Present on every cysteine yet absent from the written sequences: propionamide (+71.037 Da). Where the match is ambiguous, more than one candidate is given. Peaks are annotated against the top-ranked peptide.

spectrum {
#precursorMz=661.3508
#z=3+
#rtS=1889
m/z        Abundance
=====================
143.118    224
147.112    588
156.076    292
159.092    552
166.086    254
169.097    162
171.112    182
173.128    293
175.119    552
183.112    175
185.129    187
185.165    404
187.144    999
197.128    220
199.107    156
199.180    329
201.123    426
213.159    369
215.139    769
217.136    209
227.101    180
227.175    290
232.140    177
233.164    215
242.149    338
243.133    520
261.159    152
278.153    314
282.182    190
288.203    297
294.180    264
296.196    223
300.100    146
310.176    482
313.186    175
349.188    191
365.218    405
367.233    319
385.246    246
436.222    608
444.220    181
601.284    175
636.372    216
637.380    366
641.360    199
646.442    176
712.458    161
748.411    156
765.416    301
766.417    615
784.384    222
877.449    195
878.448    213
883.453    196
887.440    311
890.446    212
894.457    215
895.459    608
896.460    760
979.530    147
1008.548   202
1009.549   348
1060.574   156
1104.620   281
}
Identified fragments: 156.08 = y1, 887.44 = y7, 444.22 = y7^2+, 242.15 = b2, 313.19 = b3, 784.38 = b8, 883.45 = b9, 159.09 = imm(W)
Peptide: LQAVEGGEVVLPAWYTLH (60%)

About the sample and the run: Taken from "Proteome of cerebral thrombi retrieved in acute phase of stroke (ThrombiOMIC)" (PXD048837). This sample is of Homo sapiens origin. Digestion enzyme: trypsin. Acquired on Q Exactive with HCD.